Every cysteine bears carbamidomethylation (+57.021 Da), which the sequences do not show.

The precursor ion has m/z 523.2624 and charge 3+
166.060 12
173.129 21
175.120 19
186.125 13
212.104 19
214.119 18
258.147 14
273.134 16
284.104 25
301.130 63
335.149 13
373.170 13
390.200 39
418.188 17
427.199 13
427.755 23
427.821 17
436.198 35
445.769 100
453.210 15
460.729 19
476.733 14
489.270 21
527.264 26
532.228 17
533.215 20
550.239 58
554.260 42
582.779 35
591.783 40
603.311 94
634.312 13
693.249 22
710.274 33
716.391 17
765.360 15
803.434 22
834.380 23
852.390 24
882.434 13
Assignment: ISHDTPNSINVNEK
Assignment confidence: 0.99
Could also be: none in contention
Modifications: none
Share of listed intensity explained: 35%
Bonds covered: 7 of 13
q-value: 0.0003
Residues whose order the peaks leave open: I1-D4, P6-N7, N12-K14
Peak labels: a2 (173.129) | y2-H2O (258.147) | y3-NH3 (373.170) | y3 (390.200) | b8-NH3(2+) (418.188) | b4 (453.210) | y4 (489.270) | b5 (554.260) | y5 (603.311) | y6 (716.391) | b7 (765.360) | y7 (803.434) | b8-H2O (834.380) | b8 (852.390)

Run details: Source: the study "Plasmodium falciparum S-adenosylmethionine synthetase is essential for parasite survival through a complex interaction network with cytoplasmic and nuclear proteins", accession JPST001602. The sample: organism: Plasmodium falciparum; strain: NF54; extract: streptavidin pull-down of biotinylated proteins; method: nanoLC-MS/MS Orbitrap Exploris 480 DDA positive mode. Proteolysis: trypsin. The technique used to fragment the peptides was HCD.